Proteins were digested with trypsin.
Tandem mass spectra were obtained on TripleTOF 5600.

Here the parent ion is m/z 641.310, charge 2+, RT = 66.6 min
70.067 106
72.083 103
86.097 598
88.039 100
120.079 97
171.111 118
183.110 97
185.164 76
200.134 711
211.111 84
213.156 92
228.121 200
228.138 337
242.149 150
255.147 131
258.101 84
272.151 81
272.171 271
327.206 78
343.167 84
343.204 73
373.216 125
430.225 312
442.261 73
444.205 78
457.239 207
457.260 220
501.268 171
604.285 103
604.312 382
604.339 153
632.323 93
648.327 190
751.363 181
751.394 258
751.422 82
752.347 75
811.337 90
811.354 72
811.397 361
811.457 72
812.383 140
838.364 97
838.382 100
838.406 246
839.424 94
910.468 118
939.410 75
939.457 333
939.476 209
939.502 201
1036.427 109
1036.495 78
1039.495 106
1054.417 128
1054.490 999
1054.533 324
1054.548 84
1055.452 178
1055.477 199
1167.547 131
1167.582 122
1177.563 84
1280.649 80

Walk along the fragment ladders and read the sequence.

With m/z 641.310 and charge 2+, the precursor has a neutral mass of 1280.605 Da.

Reading from the C-terminal end, the y series starts at water plus a proton (19.018):
y2 272.171: +253.153 = possibly P + R (order not shown)
y4 457.260: +185.089 = possibly A + N, or G + Q (order not shown)
y5 604.312: +147.052 = F
y6 751.394: +147.082 = F
y7 838.406: +87.012 = S
y9 1054.490: +216.084 = possibly C + L/I, or D + T, or E + S (order not shown)
y10 1167.582: +113.092 = L/I
Remaining mass between the last y ion and MH+: 114.03 = N

b-ion ladder, read starting at the N-terminus, from a single proton (1.007):
b2 228.138: +227.131 = possibly A + R, or L/I + N, or Q + V (order not shown)
b3 343.167: +115.029 = D
b4 444.205: +101.038 = T

Together the steps give NLDTSFF[gap 185.089][gap 253.153], with each open stretch written as its mass. I and L are not distinguished.

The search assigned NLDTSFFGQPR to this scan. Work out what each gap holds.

- GQ: calculated 185.080, observed 185.089
- PR: calculated 253.154, observed 253.153
The whole peptide comes to 1280.615 Da, against 1280.605 measured.

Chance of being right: 99%
Marked peaks:
  1054.490 y9
  200.134 a2
  86.097 immonium L/I
  604.312 y5
  228.138 b2
  272.171 y2
  751.394 y6
  838.406 y7
  457.260 y4
  939.476 y8
  255.147 y2-NH3
  1167.582 y10
  70.067 immonium P
  88.039 immonium D
  120.079 immonium F
  839.424 y7 isotope
  632.323 parent-H2O 2+
  211.111 b2-NH3
  343.167 b3
  444.205 b4
  1036.495 y9-H2O